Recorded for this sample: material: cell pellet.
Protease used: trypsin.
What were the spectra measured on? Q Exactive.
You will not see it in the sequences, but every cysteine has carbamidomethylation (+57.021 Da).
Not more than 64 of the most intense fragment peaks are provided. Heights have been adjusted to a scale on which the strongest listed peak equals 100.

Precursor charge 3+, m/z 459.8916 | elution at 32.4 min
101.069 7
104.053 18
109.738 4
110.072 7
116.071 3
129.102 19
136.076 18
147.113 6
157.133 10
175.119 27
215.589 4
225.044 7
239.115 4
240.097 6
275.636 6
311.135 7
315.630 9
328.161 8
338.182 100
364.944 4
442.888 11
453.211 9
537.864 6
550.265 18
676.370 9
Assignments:
immonium M 104.05
immonium Y 136.08
a2 157.13
y1 175.12
y4 2+ 275.64
internal AQQ 328.16
y2 338.18
y3 453.21
y4 550.27
Top candidate: LAQQAMANPDYR
Estimated probability: 0.90
Theoretical neutral mass: 1376.6507 Da; Error: +1.7 ppm; Intensity explained: 65%; Backbone bonds with an ion: 4 of 11; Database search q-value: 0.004; Precursor neutral mass: 1376.653 Da